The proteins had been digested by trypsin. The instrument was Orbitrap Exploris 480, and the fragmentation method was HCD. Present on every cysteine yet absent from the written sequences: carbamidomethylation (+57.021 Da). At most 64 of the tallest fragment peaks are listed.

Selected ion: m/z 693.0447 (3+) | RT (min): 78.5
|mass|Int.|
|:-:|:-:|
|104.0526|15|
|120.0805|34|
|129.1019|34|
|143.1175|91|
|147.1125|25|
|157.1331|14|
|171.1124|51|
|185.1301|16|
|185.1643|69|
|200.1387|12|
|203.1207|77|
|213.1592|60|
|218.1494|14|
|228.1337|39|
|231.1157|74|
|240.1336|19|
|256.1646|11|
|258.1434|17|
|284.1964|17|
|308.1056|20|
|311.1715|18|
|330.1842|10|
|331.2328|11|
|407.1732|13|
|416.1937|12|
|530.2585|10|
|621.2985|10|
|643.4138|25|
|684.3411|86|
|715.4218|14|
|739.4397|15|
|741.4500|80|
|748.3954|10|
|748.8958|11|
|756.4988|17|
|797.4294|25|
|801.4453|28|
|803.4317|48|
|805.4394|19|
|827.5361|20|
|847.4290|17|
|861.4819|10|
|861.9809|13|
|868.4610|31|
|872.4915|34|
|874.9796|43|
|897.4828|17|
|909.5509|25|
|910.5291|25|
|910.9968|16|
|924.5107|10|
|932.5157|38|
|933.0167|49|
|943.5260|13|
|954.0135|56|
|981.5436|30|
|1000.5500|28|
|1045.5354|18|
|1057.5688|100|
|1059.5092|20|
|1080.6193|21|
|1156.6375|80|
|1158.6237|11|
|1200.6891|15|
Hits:
* AVSAFGDTKTNSAALAQILAK (prob. 99%)
Molecular formula: C91H153N25O30 | Monoisotopic mass: 2076.1215 Da | Precursor mass error: -4.4 ppm | Intensity explained: 29% | Bond coverage: 12 of 20 | Measured neutral mass: 2076.112 Da | Order taken from the database: A1-V2, G6-D7, T8-K9, T10-A13, A16-I18
Fragment ions: 120.0805 immonium F | 129.1019 y1-H2O | 143.1175 a2 | 147.1125 y1 | 171.1124 b2 | 200.1387 y2-H2O | 218.1494 y2 | 240.1336 b3-H2O | 256.1646 AAL internal | 258.1434 b3 | 311.1715 b4-H2O | 331.2328 y3 | 643.4138 y6 | 715.4218 y14 2+ | 756.4988 y7 | 801.4453 y16 2+ | 827.5361 y8 | 874.9796 y17 2+ | 954.0135 y19 2+ | 1200.6891 y12